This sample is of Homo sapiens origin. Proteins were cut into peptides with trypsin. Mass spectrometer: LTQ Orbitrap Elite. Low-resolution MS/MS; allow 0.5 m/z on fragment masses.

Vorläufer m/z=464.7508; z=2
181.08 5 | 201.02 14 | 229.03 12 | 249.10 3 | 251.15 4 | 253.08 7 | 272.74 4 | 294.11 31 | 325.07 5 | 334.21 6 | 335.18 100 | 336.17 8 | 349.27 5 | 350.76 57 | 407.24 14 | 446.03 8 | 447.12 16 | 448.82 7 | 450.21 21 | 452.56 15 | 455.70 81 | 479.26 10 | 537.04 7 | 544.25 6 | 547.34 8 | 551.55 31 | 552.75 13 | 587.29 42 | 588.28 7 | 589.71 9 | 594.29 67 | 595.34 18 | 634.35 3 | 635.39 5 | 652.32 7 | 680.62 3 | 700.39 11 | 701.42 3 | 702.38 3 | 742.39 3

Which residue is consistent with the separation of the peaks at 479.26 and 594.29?
The two peaks differ by 115.03; this matches aspartate (D), residue mass 115.03.

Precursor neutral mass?
927.487 Da, calculated as (m/z − 1.00728) × 2.

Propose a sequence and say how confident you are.
1) DIIHDPGR[+6.0201]: 0.99

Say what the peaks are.
y1	181.08
a2	201.02
b2	229.03
y5++	294.11
y3	335.18
y6++	350.76
y7++	407.24
y4	450.21
parent-H2O++	455.70
b4	479.26
y5	587.29
y5 13C	588.28
b5	594.29
b5 13C	595.34
y6	700.39
y6 13C	701.42

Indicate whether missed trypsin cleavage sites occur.
Missed cleavages: none.